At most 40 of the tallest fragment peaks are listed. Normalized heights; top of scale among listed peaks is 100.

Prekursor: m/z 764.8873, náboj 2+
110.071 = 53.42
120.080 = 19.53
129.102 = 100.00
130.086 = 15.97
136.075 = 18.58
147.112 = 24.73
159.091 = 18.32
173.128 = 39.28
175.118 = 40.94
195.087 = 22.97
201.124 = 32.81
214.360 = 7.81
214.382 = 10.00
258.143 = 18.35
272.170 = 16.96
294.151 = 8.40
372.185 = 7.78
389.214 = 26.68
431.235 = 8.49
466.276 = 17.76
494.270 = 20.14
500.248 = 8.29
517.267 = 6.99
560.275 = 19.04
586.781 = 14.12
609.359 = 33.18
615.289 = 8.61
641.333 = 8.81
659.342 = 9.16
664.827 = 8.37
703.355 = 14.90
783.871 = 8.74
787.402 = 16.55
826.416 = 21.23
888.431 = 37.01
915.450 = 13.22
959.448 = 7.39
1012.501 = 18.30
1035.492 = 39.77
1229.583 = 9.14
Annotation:
147.112  y1 +K
389.214  y3 +NQ
517.267  y4 +Q
703.355  y5 +W
888.431  y8 +GGA
1035.492  y9 +F
586.781  y10^2+ +H
1229.583  y11 +G
615.289  y11^2+
664.827  y12^2+ +V
201.124  b2 +SL
494.270  b5 +VGH
641.333  b6 +F
826.416  b9 +GGA
1012.501  b10 +W
129.102  y1-H2O
130.086  y1-NH3
258.143  y2-NH3
372.185  y3-NH3
500.248  y4-NH3
173.128  a2
466.276  a5
195.087  internal GH
110.071  imm(H)
120.080  imm(F)
159.091  imm(W)
Possible sequences: {"SLVGHFGGAWQNQK": "99%"}
Modifications: none | Share of listed intensity explained: 74% | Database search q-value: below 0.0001 | Protein: Hydroxylamine reductase (DPMN_015673, A0A9D4S3U6) | Residues: 368-381 | Observed mass: 1527.760 Da

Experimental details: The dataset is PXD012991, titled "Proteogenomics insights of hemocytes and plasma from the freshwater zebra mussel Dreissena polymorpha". Sample from Dreissena polymorpha. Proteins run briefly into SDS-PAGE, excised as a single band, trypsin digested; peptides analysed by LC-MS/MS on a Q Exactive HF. The protein sample was treated with trypsin for digestion.